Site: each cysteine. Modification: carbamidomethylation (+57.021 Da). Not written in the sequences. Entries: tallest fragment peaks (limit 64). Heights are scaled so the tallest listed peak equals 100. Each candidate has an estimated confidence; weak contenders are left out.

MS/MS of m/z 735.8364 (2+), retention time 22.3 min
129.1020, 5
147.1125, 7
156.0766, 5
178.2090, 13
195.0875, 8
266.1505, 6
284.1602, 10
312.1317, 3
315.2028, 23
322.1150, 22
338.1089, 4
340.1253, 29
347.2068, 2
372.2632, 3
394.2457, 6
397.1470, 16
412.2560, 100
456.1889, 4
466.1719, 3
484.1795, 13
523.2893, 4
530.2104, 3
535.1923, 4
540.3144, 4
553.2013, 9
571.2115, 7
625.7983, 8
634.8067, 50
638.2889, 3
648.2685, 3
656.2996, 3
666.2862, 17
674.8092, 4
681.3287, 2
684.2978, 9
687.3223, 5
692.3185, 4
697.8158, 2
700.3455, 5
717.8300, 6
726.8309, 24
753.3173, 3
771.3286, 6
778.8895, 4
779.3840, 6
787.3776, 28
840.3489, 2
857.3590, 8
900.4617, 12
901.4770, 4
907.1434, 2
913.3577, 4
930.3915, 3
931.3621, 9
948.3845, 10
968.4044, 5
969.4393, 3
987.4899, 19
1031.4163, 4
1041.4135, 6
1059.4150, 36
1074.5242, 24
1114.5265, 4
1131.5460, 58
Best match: SDHGSSISCQPPAK
Certainty: firm
Modifications: only the fixed ones | Monoisotopic mass: 1469.6569 Da | Backbone bonds with an ion: 12 of 13 | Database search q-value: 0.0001 | Precursor neutral mass: 1469.658 Da | Order taken from the database: P12-A13
Peak labels: 129.1020 y1-H2O, 147.1125 y1, 195.0875 internal HG, 266.1505 internal PPA, 312.1317 a3, 315.2028 y3, 322.1150 b3-H2O, 340.1253 b3, 394.2457 y4-H2O, 397.1470 b4, 412.2560 y4, 466.1719 b5-H2O, 484.1795 b5, 523.2893 y5-NH3, 530.2104 b10++, 540.3144 y5, 553.2013 b6-H2O, 571.2115 b6, 625.7983 y12-H2O++, 634.8067 y12++, 656.2996 a7, 666.2862 b7-H2O, 684.2978 b7, 692.3185 y13++, 700.3455 y6, 726.8309 parent-H2O++, 753.3173 b8-H2O, 771.3286 b8, 787.3776 y7, 900.4617 y8, 931.3621 b9, 987.4899 y9, 1031.4163 a10, 1041.4135 b10-H2O, 1059.4150 b10, 1074.5242 y10, 1114.5265 y11-NH3, 1131.5460 y11

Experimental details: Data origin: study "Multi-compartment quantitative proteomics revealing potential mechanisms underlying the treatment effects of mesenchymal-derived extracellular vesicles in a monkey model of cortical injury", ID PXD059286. The sample originates from Macaca mulatta. Experimental condition: material: depleted plasma; health: cortical injury of primary motor cortex; time: 14 days after injury (before second infusion). For digestion, trypsin was used. Recorded with HCD fragmentation (instrument: Orbitrap Fusion Lumos).